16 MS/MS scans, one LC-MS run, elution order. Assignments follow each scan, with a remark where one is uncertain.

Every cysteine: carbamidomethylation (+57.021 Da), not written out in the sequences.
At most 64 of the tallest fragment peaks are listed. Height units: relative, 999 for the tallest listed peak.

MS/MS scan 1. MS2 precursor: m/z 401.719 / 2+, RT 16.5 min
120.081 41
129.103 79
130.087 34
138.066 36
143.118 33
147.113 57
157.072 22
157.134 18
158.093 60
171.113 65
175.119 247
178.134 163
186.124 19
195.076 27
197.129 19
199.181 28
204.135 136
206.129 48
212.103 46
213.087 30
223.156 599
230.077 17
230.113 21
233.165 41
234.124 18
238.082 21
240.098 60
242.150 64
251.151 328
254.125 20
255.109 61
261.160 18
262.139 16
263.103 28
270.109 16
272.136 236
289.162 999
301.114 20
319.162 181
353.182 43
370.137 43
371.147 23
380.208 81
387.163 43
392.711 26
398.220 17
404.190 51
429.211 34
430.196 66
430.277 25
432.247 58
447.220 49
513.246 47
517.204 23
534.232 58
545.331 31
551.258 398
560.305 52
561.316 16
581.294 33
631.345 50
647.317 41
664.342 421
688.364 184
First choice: QEIIDGK
Probability: 90%
Monoisotopic mass: 801.4232 Da
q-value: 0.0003
Interpreted peaks: y3 (319.162); y2 (204.135); y1-H2O (129.103); b2-H2O (240.098); y4 (432.247); y1 (147.113); b3-H2O (353.182); y1-NH3 (130.087); b5-H2O (581.294); y5 (545.331); p-H2O++ (392.711); a2 (230.113); y2-H2O (186.124)
Apparently also in the isolation window: LGALQGDK, charge 2, m/z 401.23; its peaks: b2 (171.113); b3 (242.150); y2 (262.139); y4 (447.220); y5 (560.305); y6 (631.345); y7 (688.364)

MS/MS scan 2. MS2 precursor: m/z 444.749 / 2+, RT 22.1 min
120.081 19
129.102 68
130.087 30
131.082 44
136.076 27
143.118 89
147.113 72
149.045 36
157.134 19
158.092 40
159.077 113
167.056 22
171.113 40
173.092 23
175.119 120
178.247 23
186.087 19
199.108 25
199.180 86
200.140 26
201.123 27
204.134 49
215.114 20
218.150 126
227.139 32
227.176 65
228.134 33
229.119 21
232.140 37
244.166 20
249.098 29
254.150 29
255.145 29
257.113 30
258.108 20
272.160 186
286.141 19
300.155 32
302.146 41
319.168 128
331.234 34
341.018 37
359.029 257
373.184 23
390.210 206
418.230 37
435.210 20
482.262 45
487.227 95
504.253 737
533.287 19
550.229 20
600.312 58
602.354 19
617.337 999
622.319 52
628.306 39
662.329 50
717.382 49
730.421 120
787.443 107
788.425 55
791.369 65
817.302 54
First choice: TGILNASGR
Probability: 99%
Monoisotopic mass: 887.4825 Da
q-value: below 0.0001
From protein: Ferredoxin (Moth_2112, Q2RGN5)
Position in protein: 451-459
Organism: Moorella thermoacetica
Interpreted peaks: y6 (617.337); y5 (504.253); y4 (390.210); b3 (272.160); y7 (730.421); y1 (175.119); b2 (159.077); y8 (787.443); y5-NH3 (487.227); internal GI-CO (143.118); internal IL-CO (199.180); internal IL (227.176); y6-NH3 (600.312); b5-NH3 (482.262); a2 (131.082); y3-NH3 (302.146); internal GI (171.113); y1-NH3 (158.092); y2 (232.140); internal LN (228.134); b3-H2O (254.150); internal LN-CO (200.140); y4-NH3 (373.184); a3 (244.166); y2-NH3 (215.114); internal NA (186.087)

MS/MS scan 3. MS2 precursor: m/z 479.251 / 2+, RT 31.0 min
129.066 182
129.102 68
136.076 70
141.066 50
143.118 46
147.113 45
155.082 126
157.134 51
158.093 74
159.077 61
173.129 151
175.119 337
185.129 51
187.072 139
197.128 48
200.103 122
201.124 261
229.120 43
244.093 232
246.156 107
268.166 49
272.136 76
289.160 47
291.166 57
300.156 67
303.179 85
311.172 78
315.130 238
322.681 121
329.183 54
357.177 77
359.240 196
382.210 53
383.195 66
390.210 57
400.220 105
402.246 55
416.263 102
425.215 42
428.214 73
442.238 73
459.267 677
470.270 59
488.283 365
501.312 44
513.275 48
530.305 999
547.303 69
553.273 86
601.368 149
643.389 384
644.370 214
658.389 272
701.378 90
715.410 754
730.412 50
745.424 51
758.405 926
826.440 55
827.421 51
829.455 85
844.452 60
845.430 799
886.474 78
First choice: DPGTEVLAR
Probability: 80%
Competing matches: DPGTVELAR, probability 5%; something else, probability 15%
Interpreted peaks (top candidate): y1 (175.119); y3 (359.240); y2 (246.156); y1-NH3 (158.093); y7 (745.424)

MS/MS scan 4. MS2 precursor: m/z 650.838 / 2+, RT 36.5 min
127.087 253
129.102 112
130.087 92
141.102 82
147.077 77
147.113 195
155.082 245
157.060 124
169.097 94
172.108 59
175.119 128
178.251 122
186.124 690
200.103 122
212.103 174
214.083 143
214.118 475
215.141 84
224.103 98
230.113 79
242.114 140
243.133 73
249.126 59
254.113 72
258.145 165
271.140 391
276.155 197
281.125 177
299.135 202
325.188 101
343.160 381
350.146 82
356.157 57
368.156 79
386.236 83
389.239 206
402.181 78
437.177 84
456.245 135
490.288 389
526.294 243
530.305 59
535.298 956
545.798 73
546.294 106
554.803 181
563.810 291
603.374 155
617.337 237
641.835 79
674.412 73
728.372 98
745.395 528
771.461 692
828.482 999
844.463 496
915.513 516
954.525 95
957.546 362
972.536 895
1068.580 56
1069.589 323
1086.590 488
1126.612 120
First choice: SSGPGSGPALTLEK
Probability: 90%
Monoisotopic mass: 1299.6670 Da
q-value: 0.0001
From protein: Nucleoside ABC transporter membrane protein (Moth_1951, Q2RH40)
Position in protein: 13-26
Organism: Moorella thermoacetica
Interpreted peaks: y8 (828.482); y11++ (535.298); y10 (972.536); y7 (771.461); y9 (915.513); y4 (490.288); y11 (1069.589); y12++ (563.810); internal GP-CO (127.087); internal GP (155.082); y11-H2O++ (526.294); y3 (389.239); internal SGPG (299.135); y2 (276.155); y1 (147.113); y12-H2O++ (554.803); internal GPG (212.103); y2-H2O (258.145); y5 (603.374); b3-H2O (214.083); internal SGP (242.114); b2-H2O (157.060); y12 (1126.612); y1-H2O (129.102); internal SGP-H2O (224.103); y10-H2O (954.525); internal PA (169.097); y1-NH3 (130.087); internal LT (215.141); y7++ (386.236); internal PA-CO (141.102); b5-H2O (368.156); p-H2O++ (641.835); a2 (147.077); y6 (674.412); internal LE (243.133)
Apparently also in the isolation window: NVELVQSNIQR, charge 2, m/z 650.36; its peaks: y1 (175.119); b2 (214.118); b3 (343.160); b4 (456.245); y4 (530.305); y5 (617.337); y6 (745.395); y7 (844.463); y8 (957.546); y9 (1086.590)

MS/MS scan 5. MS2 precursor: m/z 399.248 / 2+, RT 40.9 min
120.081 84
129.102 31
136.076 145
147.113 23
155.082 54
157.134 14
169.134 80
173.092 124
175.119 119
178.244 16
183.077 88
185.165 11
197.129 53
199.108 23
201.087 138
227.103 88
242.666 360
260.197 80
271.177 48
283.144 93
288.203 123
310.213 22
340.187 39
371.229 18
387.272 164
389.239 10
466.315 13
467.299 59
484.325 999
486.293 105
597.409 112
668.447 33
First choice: EALPVIR
Probability: 50%
Competing matches: EALPVLR, probability 50%
Interpreted peaks (top candidate): y4 (484.325); y4++ (242.666); y3 (387.272); b2 (201.087); a2 (173.092); y2 (288.203); y1 (175.119); y5 (597.409); b2-H2O (183.077); internal PV-CO (169.134); y4-NH3 (467.299); internal PV (197.129); y2-NH3 (271.177); y6 (668.447); internal LPV (310.213); y4-H2O (466.315)

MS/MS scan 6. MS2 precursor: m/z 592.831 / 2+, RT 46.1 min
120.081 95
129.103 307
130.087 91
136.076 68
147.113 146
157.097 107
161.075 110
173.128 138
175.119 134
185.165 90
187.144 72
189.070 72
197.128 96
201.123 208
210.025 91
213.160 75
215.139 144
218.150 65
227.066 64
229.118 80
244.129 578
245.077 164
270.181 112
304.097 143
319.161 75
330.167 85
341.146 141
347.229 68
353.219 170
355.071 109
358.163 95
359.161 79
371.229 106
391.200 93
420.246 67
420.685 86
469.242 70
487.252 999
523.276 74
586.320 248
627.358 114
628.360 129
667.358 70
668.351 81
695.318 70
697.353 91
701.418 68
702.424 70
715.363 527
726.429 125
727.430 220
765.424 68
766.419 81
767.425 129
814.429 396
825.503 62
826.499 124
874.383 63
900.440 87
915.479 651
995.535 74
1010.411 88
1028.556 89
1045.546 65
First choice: GVITVEVPAGDK
Probability: 99%
Monoisotopic mass: 1183.6449 Da
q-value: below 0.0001
Interpreted peaks: y5 (487.252); y9 (915.479); y2-H2O (244.129); y7 (715.363); y8 (814.429); a2 (129.103); y6 (586.320); internal TV (201.123); b4-H2O (353.219); y1 (147.113); internal IT (215.139); internal PAGD (341.146); internal TV-CO (173.128); b3 (270.181); b2 (157.097); b4 (371.229); internal VP (197.128); y7-H2O (697.353); y1-NH3 (130.087); internal VI-CO (185.165); y10 (1028.556); internal TVE (330.167); internal VE (229.118); y3 (319.161); internal VI (213.160); internal IT-CO (187.144); y5-H2O (469.242)

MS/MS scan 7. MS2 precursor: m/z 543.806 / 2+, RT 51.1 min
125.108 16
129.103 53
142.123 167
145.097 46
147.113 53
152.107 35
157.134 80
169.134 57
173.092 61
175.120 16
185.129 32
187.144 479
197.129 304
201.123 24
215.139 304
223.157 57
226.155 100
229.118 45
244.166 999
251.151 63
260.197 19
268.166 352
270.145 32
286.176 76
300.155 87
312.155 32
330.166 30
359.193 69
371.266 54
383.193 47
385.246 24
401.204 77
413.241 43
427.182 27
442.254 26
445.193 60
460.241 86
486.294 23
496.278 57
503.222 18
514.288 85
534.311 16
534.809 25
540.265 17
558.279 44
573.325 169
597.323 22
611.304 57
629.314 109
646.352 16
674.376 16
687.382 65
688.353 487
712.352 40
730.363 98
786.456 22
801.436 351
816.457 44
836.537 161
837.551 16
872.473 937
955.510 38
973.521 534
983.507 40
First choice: ITAIDLTDPK
Probability: 99%
Monoisotopic mass: 1085.5968 Da
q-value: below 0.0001
From protein: Putative K(+)-stimulated pyrophosphate-energized sodium pump 1 (hppA1, Q2RIS7)
Position in protein: 483-492
Organism: Moorella thermoacetica
Interpreted peaks: y2 (244.166); y8 (872.473); y9 (973.521); y6 (688.353); a2 (187.144); b3-H2O (268.166); y7 (801.436); b2-H2O (197.129); b2 (215.139); y5 (573.325); y2-H2O (226.155); internal AID (300.155); y4 (460.241); b5 (514.288); internal AI-CO (157.134); internal TAID (401.204); b3 (286.176); y3 (359.193); internal TA (173.092); internal DLTD (445.193); b5-H2O (496.278); y1 (147.113); y1-H2O (129.103); internal TA-CO (145.097); internal ID (229.118); internal AIDL (413.241); y9-H2O (955.510); internal DLT-H2O (312.155); internal AI (185.129); internal DLT (330.166); internal ID-CO (201.123); a5 (486.294)

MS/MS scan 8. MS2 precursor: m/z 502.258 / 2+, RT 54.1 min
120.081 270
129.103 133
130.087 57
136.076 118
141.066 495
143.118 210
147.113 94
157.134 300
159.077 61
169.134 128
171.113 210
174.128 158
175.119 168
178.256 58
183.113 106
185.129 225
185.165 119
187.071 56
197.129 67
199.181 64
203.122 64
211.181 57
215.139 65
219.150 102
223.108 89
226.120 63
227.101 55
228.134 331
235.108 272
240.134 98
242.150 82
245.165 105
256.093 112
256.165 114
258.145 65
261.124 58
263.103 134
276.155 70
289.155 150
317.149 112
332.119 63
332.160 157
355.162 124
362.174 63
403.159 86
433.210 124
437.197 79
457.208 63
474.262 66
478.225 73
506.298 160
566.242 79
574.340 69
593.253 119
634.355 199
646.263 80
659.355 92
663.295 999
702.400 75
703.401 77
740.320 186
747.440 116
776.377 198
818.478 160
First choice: GAVLPEMMR
Probability: 99%
Monoisotopic mass: 1002.4991 Da
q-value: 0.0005
Interpreted peaks: y5 (663.295); b3 (228.134); y6 (776.377); y1 (175.119); y5-NH3 (646.263); y3 (437.197); y4 (566.242)
Apparently also in the isolation window: ALALGAPYVK, charge 2, m/z 501.80; its peaks: y1 (147.113); b2 (185.129); b3 (256.165); y4 (506.298); y6 (634.355); y7 (747.440); y8 (818.478)

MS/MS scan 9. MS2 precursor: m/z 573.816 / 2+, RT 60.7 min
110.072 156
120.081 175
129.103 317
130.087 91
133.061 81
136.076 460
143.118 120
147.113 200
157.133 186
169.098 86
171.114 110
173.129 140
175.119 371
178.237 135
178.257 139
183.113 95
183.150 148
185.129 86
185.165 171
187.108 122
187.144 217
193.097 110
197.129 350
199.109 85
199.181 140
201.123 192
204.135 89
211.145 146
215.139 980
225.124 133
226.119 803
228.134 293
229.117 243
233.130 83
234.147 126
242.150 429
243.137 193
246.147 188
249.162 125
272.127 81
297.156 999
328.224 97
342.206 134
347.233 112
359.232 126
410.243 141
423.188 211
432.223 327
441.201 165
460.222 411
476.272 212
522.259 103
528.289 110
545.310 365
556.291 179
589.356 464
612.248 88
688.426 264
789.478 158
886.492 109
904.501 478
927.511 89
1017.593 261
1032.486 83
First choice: EIDTVIELSK
Probability: 99%
Monoisotopic mass: 1145.6180 Da
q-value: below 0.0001
Interpreted peaks: a2 (215.139); y8 (904.501); y5 (589.356); y1-H2O (129.103); y6 (688.426); y9 (1017.593); y4 (476.272); y1 (147.113); b2 (243.137); b4-H2O (441.201); y7 (789.478); internal VIE (342.206); b2-H2O (225.124); y2 (234.147); y3 (347.233); y8-H2O (886.492); y1-NH3 (130.087)

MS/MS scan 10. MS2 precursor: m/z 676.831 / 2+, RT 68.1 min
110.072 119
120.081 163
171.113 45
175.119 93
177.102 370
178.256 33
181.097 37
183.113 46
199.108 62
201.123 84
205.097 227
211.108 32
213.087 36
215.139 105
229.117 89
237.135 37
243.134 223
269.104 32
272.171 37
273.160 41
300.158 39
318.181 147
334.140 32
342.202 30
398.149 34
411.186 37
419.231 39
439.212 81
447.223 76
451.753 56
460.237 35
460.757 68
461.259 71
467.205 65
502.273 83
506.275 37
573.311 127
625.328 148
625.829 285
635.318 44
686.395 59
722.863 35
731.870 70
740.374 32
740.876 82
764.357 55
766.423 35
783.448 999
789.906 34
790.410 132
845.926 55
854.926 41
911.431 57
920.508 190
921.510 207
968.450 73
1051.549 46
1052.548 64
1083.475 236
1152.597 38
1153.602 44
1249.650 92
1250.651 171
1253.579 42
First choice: VGLDGFEEAYPR
Probability: 90%
Monoisotopic mass: 1351.6408 Da
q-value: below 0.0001
Interpreted peaks: y9 (1083.475); immonium F (120.081); y1 (175.119); y8 (968.450); y7 (911.431); y6 (764.357); y5 (635.318); y11 (1253.579); y2 (272.171); y4 (506.275)

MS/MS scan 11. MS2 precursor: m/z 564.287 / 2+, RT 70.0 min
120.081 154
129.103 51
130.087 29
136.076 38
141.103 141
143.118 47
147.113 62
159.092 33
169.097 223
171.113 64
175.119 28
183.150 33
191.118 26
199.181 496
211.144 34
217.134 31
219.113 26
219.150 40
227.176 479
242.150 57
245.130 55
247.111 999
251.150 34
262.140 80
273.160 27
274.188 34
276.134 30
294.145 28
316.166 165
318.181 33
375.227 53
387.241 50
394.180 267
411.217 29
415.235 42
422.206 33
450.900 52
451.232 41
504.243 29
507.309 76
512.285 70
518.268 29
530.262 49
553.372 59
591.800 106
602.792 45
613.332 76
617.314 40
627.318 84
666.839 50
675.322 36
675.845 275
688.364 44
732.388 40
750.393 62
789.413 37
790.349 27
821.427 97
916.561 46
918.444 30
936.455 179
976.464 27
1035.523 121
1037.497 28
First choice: [-17.0265]-QNITALEEAR
Probability: 90%
Monoisotopic mass: 1126.5619 Da
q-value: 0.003
Interpreted peaks: y6 (688.364); y7 (789.413); b4-H2O (422.206); y4 (504.243); y1 (175.119)
Apparently also in the isolation window: LLIPAFVDAHTHLDK, charge 3, m/z 563.98; its peaks: y1 (147.113); b2 (227.176); y2 (262.140); y3 (375.227); y4 (512.285); y5 (613.332); y6 (750.393); y7 (821.427); y8 (936.455); y9 (1035.523)

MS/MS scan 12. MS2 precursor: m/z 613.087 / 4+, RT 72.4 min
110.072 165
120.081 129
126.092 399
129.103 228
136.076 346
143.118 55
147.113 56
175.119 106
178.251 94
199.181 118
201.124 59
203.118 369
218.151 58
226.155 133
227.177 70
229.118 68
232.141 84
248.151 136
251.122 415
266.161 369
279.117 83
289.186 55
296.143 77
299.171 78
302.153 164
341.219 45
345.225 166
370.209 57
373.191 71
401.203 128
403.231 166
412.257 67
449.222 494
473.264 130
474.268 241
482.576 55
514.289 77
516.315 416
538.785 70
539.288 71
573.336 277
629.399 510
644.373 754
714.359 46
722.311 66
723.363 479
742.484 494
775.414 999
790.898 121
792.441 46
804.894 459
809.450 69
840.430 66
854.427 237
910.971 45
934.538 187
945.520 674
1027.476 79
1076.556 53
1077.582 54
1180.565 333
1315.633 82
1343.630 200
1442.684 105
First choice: HKPIFTPHVDTGDYVIIINAAK
Probability: 90%
Monoisotopic mass: 2448.3165 Da
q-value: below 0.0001
From protein: Large ribosomal subunit protein uL13 (rplM, Q2RFT2)
Position in protein: 40-61
Organism: Moorella thermoacetica
Interpreted peaks: y6 (629.399); y7 (742.484); b13++ (723.363); b14++ (804.894); y5 (516.315); b2 (266.161); immonium Y (136.076); b15++ (854.427); y1-H2O (129.103); y4 (403.231); immonium H (110.072); b2-H2O (248.151); immonium F (120.081); internal INA (299.171); internal IINA (412.257); y2-NH3 (201.124); y2 (218.151); internal INAA (370.209); y1 (147.113); y3 (289.186); b13+++ (482.576); b13-H2O++ (714.359); internal IIN (341.219); b16++ (910.971)

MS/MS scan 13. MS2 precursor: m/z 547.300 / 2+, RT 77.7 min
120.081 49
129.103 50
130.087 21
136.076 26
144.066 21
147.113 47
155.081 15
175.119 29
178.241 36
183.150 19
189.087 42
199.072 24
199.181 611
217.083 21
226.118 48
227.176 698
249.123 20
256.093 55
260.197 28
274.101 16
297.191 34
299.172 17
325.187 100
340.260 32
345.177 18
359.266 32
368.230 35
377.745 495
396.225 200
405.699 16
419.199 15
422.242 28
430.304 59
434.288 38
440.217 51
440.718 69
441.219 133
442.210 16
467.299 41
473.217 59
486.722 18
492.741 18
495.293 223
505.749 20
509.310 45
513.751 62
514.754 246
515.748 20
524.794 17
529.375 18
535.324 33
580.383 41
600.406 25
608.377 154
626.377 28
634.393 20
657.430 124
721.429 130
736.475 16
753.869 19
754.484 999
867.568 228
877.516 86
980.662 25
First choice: DTGVSVLFGAK
Probability: 90%
Monoisotopic mass: 1092.5815 Da
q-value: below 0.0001
Interpreted peaks: y7 (721.429); y9 (877.516); b3-H2O (256.093); y1-H2O (129.103); immonium F (120.081); y1 (147.113); a2 (189.087); y5 (535.324); y4 (422.242); b2-H2O (199.072); y1-NH3 (130.087); b2 (217.083); y6 (634.393); b3 (274.101)
Apparently also in the isolation window: IIIPGAVAVLK, charge 2, m/z 547.37; its peaks: b2 (227.176); y2 (260.197); b3 (340.260); y3 (359.266); y4 (430.304); y5 (529.375); y6 (600.406); y7 (657.430); y8 (754.484); y9 (867.568)

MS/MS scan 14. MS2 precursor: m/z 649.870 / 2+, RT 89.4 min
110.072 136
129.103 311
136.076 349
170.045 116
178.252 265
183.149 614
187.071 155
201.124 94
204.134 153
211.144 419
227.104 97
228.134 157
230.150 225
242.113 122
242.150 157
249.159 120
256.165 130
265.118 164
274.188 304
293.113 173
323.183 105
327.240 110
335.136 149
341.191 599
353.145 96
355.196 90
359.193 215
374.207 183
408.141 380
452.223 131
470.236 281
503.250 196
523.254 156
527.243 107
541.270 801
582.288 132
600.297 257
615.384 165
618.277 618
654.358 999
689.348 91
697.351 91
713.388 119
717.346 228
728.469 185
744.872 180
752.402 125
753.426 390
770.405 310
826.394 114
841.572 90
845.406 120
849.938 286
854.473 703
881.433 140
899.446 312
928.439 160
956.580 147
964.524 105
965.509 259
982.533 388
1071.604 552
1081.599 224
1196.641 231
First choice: VQDDLLLLDVR
Probability: 90%
Monoisotopic mass: 1297.7242 Da
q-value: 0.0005
Interpreted peaks: y9 (1071.604); y2 (274.188); y6 (728.469); y5 (615.384); b2 (228.134); y8 (956.580)
Apparently also in the isolation window: TKEPGSLGEPLYEDVQTVLAEHGK, charge 4, m/z 650.08; its peaks: y2 (204.134); b2 (230.150); y3 (341.191); b3 (359.193); y4 (470.236); y5 (541.270); b6 (600.297); y6 (654.358); b7 (713.388); y7 (753.426); b8 (770.405); y8 (854.473); b9 (899.446); y9 (982.533); y10 (1081.599)

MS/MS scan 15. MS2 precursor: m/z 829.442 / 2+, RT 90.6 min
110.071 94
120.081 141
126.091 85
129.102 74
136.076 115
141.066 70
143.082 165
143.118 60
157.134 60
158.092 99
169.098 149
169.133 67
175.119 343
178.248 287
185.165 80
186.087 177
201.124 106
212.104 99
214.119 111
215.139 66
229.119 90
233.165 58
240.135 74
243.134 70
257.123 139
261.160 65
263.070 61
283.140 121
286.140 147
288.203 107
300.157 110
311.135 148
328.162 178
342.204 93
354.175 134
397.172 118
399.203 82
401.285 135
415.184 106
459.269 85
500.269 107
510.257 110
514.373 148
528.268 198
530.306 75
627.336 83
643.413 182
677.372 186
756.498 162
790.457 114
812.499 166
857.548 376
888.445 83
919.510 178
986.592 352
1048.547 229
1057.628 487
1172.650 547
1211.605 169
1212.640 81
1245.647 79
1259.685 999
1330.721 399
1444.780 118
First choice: AAANASDAETIEILLR
Probability: 99%
Monoisotopic mass: 1656.8683 Da
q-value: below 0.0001
From protein: Uncharacterized protein (Moth_1668, Q2RHW9)
Position in protein: 196-211
Organism: Moorella thermoacetica
Interpreted peaks: y11 (1259.685); y10 (1172.650); y9 (1057.628); y12 (1330.721); y7 (857.548); y8 (986.592); y1 (175.119); y5 (643.413); b4 (328.162); internal AN (186.087); b2 (143.082); y6 (756.498); b4-NH3 (311.135); y4 (514.373); internal AAN (257.123); y3 (401.285); y13 (1444.780); b3 (214.119); y2 (288.203); y1-NH3 (158.092); b5 (399.203); internal IE (243.134); internal TI (215.139)

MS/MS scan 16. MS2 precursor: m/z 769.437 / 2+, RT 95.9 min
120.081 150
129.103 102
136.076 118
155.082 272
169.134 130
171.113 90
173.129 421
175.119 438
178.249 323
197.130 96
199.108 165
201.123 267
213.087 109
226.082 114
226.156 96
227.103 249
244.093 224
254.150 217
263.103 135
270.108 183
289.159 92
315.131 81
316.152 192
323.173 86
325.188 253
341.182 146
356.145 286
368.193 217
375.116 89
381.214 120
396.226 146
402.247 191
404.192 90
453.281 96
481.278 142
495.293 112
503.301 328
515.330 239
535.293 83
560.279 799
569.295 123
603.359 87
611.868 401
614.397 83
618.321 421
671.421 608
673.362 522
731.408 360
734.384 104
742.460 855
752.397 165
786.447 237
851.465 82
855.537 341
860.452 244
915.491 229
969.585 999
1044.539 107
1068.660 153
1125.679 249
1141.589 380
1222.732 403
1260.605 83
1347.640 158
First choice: SLDPGVNLAGVILNR
Probability: 99%
Monoisotopic mass: 1536.8624 Da
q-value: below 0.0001
Interpreted peaks: y9 (969.585); y7 (742.460); y6 (671.421); y1 (175.119); a2 (173.129); y12 (1222.732); y12++ (611.868); y8 (855.537); internal PG (155.082); b2 (201.123); y11 (1125.679); y4 (515.330); internal PGV (254.150); internal PGVN (368.193); b3 (316.152); y3 (402.247); internal DPG (270.108); y10 (1068.660); internal PGVNL (481.278); b6 (569.295); internal DP (213.087); y2 (289.159); y12-NH3++ (603.359); y5 (614.397)
Apparently also in the isolation window: ENLPVQAVAAGDPEEILGVNDR, charge 3, m/z 769.39; its peaks: b2 (244.093); y3 (404.192); y5 (560.279); y6 (673.362); b7 (752.397); y7 (786.447); b8 (851.465); y8 (915.491); y9 (1044.539); y10 (1141.589)

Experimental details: The specimen is from Moorella thermoacetica ATCC 39073. Digest: trypsin. MS/MS on Orbitrap Fusion Lumos, fragmentation by HCD.